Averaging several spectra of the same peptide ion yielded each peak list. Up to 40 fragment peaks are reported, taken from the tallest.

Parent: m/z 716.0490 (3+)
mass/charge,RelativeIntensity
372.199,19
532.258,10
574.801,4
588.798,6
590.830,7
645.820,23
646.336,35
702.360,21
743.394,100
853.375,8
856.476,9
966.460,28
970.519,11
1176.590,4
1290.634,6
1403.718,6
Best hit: VTTGHPMELPINLPPLSSSR [90%]
Modified residues: none | Molecular formula: C94H156N26O29S | Theoretical neutral mass: 2145.1252 Da | Intensity explained: 99% | Bond coverage: 7 of 19
Fragment assignments: 646.34 -> y6, 743.39 -> y7, 372.20 -> y7++, 856.48 -> y8, 970.52 -> y9, 590.83 -> y11++, 853.38 -> b8, 966.46 -> b9, 532.26 -> b10++, 1176.59 -> b11, 588.80 -> b11++, 1290.63 -> b12, 645.82 -> b12++, 1403.72 -> b13, 702.36 -> b13++

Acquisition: Sample species: Zea mays. Fragmentation used: CID.